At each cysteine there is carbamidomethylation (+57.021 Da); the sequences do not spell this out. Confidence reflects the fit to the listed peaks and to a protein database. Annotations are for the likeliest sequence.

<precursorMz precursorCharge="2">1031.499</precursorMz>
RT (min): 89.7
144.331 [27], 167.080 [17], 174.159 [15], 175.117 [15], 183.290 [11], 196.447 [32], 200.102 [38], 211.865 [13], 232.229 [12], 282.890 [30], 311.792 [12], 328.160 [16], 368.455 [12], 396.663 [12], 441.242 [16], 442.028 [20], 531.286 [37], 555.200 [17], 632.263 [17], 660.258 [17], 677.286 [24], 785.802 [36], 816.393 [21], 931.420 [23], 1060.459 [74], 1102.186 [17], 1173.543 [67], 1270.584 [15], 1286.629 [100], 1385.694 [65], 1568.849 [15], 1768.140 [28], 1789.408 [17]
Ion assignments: y1+ +R 175.117; y5+ 531.286; y8+ +NGN 816.393; y9+ +D 931.420; y10+ +E 1060.459; y11+ +I 1173.543; y12+ +L 1286.629; y13+ +V 1385.694; b6+ 677.286; b6-NH3+ 660.258; internal-NNV 328.160
Putative IDs: {"FDSNNVVLIEDNGNPTGTR": "fairly high, 90%"}
Formula: C86H136N26O33 | Calculated monoisotopic mass: 2060.9763 Da | Bond coverage: 8 of 18 | Neutral mass: 2060.983 Da

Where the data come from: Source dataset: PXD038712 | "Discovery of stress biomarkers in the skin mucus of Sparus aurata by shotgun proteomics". Species sampled: Sparus aurata. Sample details: material: skin mucus; treatment: repeated net-handling. The peptides come from proteins digested with trypsin. The instrument used was Q Exactive.